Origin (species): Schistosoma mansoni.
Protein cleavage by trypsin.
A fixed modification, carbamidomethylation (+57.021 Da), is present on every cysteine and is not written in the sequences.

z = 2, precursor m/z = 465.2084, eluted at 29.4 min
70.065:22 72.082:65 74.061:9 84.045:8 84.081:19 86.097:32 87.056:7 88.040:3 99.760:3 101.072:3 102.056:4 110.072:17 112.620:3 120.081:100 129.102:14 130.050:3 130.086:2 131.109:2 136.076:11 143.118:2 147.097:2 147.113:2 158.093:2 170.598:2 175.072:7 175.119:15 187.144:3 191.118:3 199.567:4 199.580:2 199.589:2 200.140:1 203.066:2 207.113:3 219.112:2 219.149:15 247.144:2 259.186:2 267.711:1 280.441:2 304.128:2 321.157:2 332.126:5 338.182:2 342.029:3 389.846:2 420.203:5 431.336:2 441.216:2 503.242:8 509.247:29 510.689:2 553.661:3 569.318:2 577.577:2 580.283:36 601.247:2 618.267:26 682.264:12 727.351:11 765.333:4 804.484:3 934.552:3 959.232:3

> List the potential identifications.
DSFAGNYR [99%]

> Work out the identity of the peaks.
120.081 F immonium | 580.283 y5 | 509.247 y4 | 175.119 y1 | 136.076 Y immonium | 727.351 y6 | 175.072 a2 | 87.056 N immonium | 332.126 b3-H2O | 88.040 a1 | 158.093 y1-NH3 | 203.066 b2 | 321.157 y2-NH3 | 338.182 y2

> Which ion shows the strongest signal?
The peak at m/z 120.081 is F immonium: the immonium ion of phenylalanine.

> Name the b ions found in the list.
b2.

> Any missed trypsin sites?
None.